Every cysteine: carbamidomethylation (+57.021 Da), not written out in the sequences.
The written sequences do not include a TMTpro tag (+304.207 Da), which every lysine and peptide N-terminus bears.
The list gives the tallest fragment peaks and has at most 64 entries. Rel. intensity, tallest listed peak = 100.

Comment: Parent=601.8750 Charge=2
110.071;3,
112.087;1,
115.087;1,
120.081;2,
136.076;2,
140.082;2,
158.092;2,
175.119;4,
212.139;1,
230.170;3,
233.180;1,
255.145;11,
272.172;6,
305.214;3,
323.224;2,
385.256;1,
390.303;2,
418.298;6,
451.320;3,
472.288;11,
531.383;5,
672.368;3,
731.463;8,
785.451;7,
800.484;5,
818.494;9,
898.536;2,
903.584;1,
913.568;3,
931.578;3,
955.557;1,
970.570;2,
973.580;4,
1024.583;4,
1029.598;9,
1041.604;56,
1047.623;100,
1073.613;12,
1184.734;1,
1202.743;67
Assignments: 175.119 y1 | 272.172 y2 | 385.256 y3 | 472.288 y4 | 672.368 y6 | 785.451 y7 | 418.298 b1 | 531.383 b2 | 731.463 b4 | 818.494 b5 | 931.578 b6 | 158.092 y1-NH3 | 255.145 y2-NH3 | 800.484 b5-H2O | 913.568 b6-H2O | 390.303 a1 | 903.584 a6 | 1202.743 precursor | 112.087 immonium R-NH3 | 305.214 whole tag
Proposed peptide: LLAESLPR - very high, 99%
Modifications: only the fixed ones
Chemical formula: C48[13C]7H96N12[15N]2O15
Calculated monoisotopic mass: 1201.7355 Da
Precursor mass error: -0.1 ppm
Share of listed intensity explained: 43%
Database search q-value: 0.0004

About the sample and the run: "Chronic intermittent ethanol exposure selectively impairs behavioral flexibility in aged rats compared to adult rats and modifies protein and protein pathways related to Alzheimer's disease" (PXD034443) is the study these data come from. Organism: Rattus norvegicus. Conditions of this sample: material: hippocampus; time: young adult (8 weeks old at start); tmt mix: ethanol gavage and water gavage rats; fraction: 9. The digestion used trypsin. Measured on Q Exactive HF.